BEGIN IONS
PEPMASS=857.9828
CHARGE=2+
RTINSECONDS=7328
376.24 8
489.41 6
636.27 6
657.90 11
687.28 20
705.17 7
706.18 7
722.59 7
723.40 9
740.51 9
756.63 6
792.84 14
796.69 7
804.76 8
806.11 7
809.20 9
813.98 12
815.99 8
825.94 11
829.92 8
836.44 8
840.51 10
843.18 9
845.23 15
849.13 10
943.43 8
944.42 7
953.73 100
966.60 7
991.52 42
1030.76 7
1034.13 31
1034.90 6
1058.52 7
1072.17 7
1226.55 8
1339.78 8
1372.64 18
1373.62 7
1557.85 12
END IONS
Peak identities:
y1 +K(tmt)	376.24
y2 +I	489.41
y3 +F	636.27
y5 +EA	836.44
y10	1372.64
y10++	687.28
b9	1226.55
b10 +I	1339.78
b7-NH3	991.52
precursor-H2O++	849.13
y10 isotope	1373.62
Likeliest peptide: (tmt)-LFNGSMEAFIK(tmt) - very high, 99%
Molecular formula: C74[13C]8H129N15[15N]2O20S
Intensity explained: 28%
Bond coverage: 5 of 10
Protein's organism: Homo sapiens
Observed mass: 1713.951 Da
Stretches of unproven order: F2-M6, E7-A8

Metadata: Sample organism: Homo sapiens. Conditions of this sample: fraction: 5. The proteins underwent trypsin digestion. Instrument and fragmentation method: Orbitrap Fusion Lumos, CID. Fragments were measured at unit resolution, so match them within 0.5 m/z.